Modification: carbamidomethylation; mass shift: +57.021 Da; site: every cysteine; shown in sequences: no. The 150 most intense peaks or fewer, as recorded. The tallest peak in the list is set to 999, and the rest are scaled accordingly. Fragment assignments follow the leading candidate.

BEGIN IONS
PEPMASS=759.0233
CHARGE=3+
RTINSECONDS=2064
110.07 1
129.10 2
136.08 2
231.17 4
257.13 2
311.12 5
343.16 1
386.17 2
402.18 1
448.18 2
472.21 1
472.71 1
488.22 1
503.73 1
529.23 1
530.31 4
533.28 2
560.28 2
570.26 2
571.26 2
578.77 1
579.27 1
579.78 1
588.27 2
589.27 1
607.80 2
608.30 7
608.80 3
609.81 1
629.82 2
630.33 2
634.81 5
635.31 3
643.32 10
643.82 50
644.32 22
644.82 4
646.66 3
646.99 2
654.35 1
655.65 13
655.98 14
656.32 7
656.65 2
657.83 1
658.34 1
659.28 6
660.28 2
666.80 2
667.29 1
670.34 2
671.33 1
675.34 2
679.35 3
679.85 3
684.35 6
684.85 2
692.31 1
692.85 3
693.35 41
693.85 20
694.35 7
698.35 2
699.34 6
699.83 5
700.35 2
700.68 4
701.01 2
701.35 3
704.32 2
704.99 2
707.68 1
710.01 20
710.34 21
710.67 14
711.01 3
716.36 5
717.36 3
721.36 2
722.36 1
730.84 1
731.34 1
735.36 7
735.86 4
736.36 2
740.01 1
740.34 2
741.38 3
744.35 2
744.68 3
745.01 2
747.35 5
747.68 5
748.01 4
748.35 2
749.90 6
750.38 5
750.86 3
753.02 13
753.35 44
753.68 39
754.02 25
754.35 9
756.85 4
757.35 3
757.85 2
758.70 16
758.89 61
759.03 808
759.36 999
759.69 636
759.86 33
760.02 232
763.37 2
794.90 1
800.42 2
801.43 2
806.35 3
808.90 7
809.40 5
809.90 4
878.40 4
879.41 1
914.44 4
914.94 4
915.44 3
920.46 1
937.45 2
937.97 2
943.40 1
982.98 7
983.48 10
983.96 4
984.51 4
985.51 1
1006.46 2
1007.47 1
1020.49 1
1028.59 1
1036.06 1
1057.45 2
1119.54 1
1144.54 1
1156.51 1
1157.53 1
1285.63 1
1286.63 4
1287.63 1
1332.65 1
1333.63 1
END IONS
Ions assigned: y2 +YE (311.12), y3 +H (448.18), y5 +PN (659.28), y6 +F (806.35), y7 +H (943.40), y7 2+ (472.21), y8 +N (1057.45), y8 2+ (529.23), y9 +V (1156.51), y9 2+ (578.77), y11 2+ +QI (699.34), y12 2+ +D (756.85), b7 (763.37), b8 +D (878.40), b9 +Q (1006.46), b9 2+ (503.73), b10 +I (1119.54), b10 2+ (560.28), b12 +VN (1332.65), b13 2+ +H (735.36), b14 2+ +F (808.90), b16 2+ +PN (914.44), b17 2+ +H (982.98), y16-NH3 2+ (983.96), b6-H2O (630.33), b12-H2O 2+ (657.83), parent-H2O 3+ (753.02), parent-NH3 3+ (753.35), parent 3+ (759.03), imm H (110.07), imm Y (136.08), y7 2+ 13C (472.71), y9 2+ 13C (579.27), y5 13C (660.28), y11 2+ 13C (699.83), b13 2+ 13C (735.86), b13 2+ 13C2 (736.36), parent-NH3 3+ 13C (753.68), parent-NH3 3+ 13C2 (754.02), parent-NH3 3+ 13C3 (754.35), y12 2+ 13C (757.35), y12 2+ 13C2 (757.85), parent 3+ 13C (759.36), parent 3+ 13C2 (759.69), parent 3+ 13C3 (760.02), b14 2+ 13C (809.40), b14 2+ 13C2 (809.90), b8 13C (879.41), b16 2+ 13C (914.94), b16 2+ 13C2 (915.44), b17 2+ 13C (983.48), b9 13C (1007.47), y9 13C (1157.53)
Match: AGYRLSDDQIVNHFPNHYE
Confidence: 99%
Formula: C101H143N29O32
Theoretical neutral mass: 2274.0454 Da
Backbone bonds with an ion: 10 of 18
Stretches of unproven order: A1-D7, P15-N16, Y18-E19

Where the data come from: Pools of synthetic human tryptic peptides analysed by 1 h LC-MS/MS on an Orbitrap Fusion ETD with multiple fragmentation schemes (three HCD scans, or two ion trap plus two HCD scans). Sample details: run type: standard. Frag. method: HCD. Sample: chemically synthesised peptides.